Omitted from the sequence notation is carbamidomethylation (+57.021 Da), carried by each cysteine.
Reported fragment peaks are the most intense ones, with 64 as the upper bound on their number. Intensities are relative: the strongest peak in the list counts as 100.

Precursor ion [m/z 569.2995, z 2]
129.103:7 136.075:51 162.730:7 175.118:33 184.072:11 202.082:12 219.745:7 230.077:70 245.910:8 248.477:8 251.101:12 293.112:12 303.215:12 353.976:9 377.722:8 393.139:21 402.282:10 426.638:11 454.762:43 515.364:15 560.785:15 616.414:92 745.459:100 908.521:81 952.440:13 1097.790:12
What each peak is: 136.075 imm Y | 175.118 y1 | 202.082 a2 | 230.077 b2 | 293.112 int. YE | 303.215 y2 | 393.139 b3 | 402.282 y3 | 454.762 y7^2 | 515.364 y4 | 560.785 precursor-NH3^2 | 616.414 y5 | 745.459 y6 | 908.521 y7
Match: NDYETLVKR
Certainty: 99%
Modifications: none
Monoisotopic mass: 1136.5826 Da
Intensity explained: 83%
Source protein: DNA excision repair protein ERCC-6-like (ERCC6L, Q2NKX8)
Position in protein: 1198-1206
Species: Homo sapiens

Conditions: The sample originates from Homo sapiens. Fragmentation was done with HCD.